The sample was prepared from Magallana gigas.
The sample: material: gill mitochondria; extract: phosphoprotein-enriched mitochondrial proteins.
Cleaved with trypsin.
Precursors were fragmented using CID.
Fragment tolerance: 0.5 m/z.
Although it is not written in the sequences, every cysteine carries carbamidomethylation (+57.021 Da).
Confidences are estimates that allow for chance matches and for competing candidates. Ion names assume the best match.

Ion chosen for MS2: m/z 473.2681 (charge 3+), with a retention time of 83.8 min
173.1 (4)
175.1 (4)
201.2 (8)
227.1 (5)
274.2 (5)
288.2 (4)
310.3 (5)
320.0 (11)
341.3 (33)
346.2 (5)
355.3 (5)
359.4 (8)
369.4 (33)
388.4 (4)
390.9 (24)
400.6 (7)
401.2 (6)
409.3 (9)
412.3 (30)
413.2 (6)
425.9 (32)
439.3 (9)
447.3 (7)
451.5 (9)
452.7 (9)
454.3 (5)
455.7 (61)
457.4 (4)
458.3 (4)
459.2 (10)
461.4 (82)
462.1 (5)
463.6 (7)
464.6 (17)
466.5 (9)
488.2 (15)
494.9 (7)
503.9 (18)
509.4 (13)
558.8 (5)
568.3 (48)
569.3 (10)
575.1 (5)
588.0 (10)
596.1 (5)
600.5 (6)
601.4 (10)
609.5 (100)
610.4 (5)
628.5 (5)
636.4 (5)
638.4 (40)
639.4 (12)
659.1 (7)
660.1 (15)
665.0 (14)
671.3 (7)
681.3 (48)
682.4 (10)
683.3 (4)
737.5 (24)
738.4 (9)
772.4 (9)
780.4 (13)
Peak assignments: y2 +YK = 310.3; y3 +E = 439.3; y4 +E = 568.3; y5 +L = 681.3; y5++ = 341.3; y6 +V = 780.4; y6++ = 390.9; y7++ +E = 455.7; y8++ +P = 503.9; b4 = 412.3; b5 +P = 509.4; b6 +E = 638.4; b6++ = 320.0; b7 +V = 737.5; b7++ = 369.4; b8++ +L = 425.9; b4 isotope = 413.2; y4 isotope = 569.3; b6 isotope = 639.4; y5 isotope = 682.4; b7 isotope = 738.4
Match: KVAIPEVLEEYK
ID confidence: 0.99
Modified residues: none
Calculated mass: 1416.7864 Da
Precursor mass error: -2.8 ppm
Matched intensity: 50%
Cleavages seen: 7 of 11
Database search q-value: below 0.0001
Residues the ladder does not order: K1-I4, Y11-K12